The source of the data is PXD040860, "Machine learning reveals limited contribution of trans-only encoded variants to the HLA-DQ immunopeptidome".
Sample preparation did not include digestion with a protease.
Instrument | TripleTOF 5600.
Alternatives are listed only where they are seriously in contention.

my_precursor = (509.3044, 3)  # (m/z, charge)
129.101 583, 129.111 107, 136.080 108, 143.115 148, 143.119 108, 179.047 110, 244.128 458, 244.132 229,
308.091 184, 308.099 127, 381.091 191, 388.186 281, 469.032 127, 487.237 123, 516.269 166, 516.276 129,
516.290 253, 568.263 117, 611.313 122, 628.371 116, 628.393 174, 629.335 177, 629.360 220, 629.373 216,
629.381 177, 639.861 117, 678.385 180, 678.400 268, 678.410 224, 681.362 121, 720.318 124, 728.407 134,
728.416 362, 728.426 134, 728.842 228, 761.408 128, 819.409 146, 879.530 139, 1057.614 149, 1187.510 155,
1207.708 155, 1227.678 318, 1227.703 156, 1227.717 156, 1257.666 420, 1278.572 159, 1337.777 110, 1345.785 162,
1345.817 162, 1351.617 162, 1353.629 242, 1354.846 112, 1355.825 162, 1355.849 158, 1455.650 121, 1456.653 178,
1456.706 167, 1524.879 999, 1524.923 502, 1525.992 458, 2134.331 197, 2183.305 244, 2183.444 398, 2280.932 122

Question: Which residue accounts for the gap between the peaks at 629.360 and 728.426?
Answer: gap=99.066; residue=valine (V); residue mass=99.068

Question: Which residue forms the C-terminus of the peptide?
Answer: Glutamine, Q.

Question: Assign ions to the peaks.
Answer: 244.128 = y2 +PQ, 388.186 = y4 +SG, 516.276 = y5 +K, 629.360 = y6 +L, 728.426 = y7 +V, 1057.614 = y11, 1227.703 = y13 +GI, 678.400 = y14^2 +K, 1337.777 = y14-18, 879.530 = b10-18, 143.119 = a2

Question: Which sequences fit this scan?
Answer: AVKGIGSGKVLKSGPQ, very likely

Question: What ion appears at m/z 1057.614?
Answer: That's y11 at m/z 1057.614, in other words the last 11 residues (GSGKVLKSGPQ), charge 1+.

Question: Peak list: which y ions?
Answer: y2, y4, y5, y6, y7, y11, y13 and y14.